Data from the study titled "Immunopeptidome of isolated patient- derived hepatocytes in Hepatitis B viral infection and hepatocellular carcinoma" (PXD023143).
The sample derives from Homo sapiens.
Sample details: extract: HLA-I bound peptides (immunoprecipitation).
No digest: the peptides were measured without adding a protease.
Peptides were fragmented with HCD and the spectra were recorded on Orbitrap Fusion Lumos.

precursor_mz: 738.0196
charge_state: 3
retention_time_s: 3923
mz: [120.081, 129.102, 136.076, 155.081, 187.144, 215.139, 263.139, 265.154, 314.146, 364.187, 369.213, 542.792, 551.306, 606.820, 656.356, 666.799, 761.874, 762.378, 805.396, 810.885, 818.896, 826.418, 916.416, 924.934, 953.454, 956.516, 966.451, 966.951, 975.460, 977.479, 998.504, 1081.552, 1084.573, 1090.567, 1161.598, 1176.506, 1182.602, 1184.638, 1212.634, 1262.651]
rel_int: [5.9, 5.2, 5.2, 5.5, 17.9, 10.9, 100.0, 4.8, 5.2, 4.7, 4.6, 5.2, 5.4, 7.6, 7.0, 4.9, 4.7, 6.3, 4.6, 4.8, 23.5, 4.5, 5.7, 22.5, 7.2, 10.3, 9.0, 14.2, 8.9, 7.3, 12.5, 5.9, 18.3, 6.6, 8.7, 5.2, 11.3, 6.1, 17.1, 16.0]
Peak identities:
- y2 +PF, 263.139
- y3 +T, 364.187
- b5, 314.146
- b11, 1081.552
- b12 +T, 1182.602
- b15++ +PEN, 761.874
- b16++ +N, 818.896
- b18++ +PD, 924.934
- b19++ +T, 975.460
- b18-NH3++, 916.416
- b19-H2O++, 966.451
- b19-NH3++, 966.951
- imm F, 120.081
- b15++ iso1, 762.378
Best match: GAGGALFVHRDTPENNPDTPF, probability 0.90
Modified residues: none
Precursor error: +1.1 ppm
Matched intensity: 52%
Bonds covered: 7 of 20
Protein: NADH dehydrogenase [ubiquinone] flavoprotein 2, mitochondrial (NDUFV2, P19404)
Residues: 33-53
Measured neutral mass: 2211.037 Da
Probably mixed in: TLTALDRGQQQVF (2+), giving b2 215.139, y2 265.154, b9 956.516, y8 977.479, b10 1084.573, y9 1090.567, y10 1161.598, b11 1212.634, y11 1262.651